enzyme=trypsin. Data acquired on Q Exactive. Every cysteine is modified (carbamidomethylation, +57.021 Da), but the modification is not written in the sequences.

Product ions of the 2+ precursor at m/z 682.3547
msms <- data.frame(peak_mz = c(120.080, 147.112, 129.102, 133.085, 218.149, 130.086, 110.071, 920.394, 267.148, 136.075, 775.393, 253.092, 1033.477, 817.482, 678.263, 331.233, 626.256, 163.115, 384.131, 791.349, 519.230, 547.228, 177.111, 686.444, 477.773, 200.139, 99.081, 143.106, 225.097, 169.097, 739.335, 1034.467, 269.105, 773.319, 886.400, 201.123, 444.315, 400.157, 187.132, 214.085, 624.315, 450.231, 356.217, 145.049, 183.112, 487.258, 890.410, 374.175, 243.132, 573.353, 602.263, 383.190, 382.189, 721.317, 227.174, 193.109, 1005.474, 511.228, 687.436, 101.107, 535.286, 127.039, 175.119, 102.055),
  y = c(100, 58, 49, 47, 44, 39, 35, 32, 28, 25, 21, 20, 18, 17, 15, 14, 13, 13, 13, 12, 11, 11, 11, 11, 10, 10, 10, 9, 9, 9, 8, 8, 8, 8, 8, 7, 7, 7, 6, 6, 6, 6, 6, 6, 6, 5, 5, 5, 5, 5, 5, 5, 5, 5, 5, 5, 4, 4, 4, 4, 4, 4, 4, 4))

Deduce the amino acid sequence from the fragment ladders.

In neutral form, the 2+ precursor at m/z 682.3547 has a mass of 1362.695 Da.

We read the y series from the C-terminus, starting from water plus a proton (19.018):
y1 147.112: +128.094 = K
y2 218.149: +71.037 = A
y3 331.233: +113.084 = L/I
y4 444.315: +113.082 = L/I
y5 573.353: +129.038 = E
y6 686.444: +113.091 = L/I
y7 817.482: +131.038 = M
Spacing between the final y ion and MH+: 546.22 = an unresolved gap

The b ladder begins at 1.007 (a proton) and is read from the N-terminus:
b ion 547.228: +546.221 = an unresolved gap
b ion 678.263: +131.035 = M
b ion 791.349: +113.086 = L/I
b ion 920.394: +129.045 = E
b ion 1033.477: +113.083 = L/I
MH+ minus water minus the last b ion: 312.21 = perhaps R + R

So far the sequence reads (546.221 Da)MLELLAK, with masses in place of the unread parts. L = Leu or Ile.

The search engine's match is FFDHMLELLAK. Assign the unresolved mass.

FFDH accounts for the 546.221 gap (calc. 546.223).
Peptide mass: 1362.701 Da (calculated).

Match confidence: almost certain
Peak identities: 147.112 = y1 | 218.149 = y2 | 331.233 = y3 | 444.315 = y4 | 573.353 = y5 | 686.444 = y6 | 817.482 = y7 | 477.773 = y8^2 | 535.286 = y9^2 | 547.228 = b4 | 678.263 = b5 | 791.349 = b6 | 920.394 = b7 | 1033.477 = b8 | 129.102 = y1-H2O | 130.086 = y1-NH3 | 200.139 = y2-H2O | 201.123 = y2-NH3 | 267.148 = a2 | 519.230 = a4 | 225.097 = int. DH-CO | 227.174 = int. LL | 243.132 = int. LE | 253.092 = int. DH | 269.105 = int. HM | 356.217 = int. LEL | 374.175 = int. MLE | 382.189 = int. HML | 384.131 = int. DHM | 400.157 = int. FDH | 487.258 = int. MLEL | 511.228 = int. HMLE | 101.107 = imm K | 102.055 = imm E | 110.071 = imm H | 120.080 = imm F